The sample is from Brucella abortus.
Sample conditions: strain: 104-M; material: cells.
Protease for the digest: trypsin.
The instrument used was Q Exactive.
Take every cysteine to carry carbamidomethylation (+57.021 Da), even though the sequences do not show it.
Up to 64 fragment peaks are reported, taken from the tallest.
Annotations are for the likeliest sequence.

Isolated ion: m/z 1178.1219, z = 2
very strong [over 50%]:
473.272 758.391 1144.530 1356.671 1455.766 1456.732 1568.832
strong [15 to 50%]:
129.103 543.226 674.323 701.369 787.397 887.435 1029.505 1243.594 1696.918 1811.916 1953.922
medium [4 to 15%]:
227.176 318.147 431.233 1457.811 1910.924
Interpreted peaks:
mz,ion
473.272,y4
701.369,y6 +PM
758.391,y7 +G
887.435,y8 +E
1029.505,y10 +AA
1144.530,y11 +D
1243.594,y12 +V
1356.671,y13 +L
1455.766,y14 +V
1568.832,y15 +I
1696.918,y17 +GA
1811.916,y18 +D
227.176,b2 +IL
787.397,b8
129.103,y1-H2O
318.147,internal SMV
431.233,internal LSMV
Candidate: ILSMVDGAIVLVDAAEGPMPQTK (near certain)
Formula: C103H175N25O33S2; Explained intensity: 82%; Protein: Large ribosomal subunit assembly factor BipA (bipA, Q578Z6); Residues: 86-108; Taxon: Brucella abortus; Observed mass: 2354.229 Da; Stretches of unproven order: S3-V5, G7-A8, P18-M19, P20-K23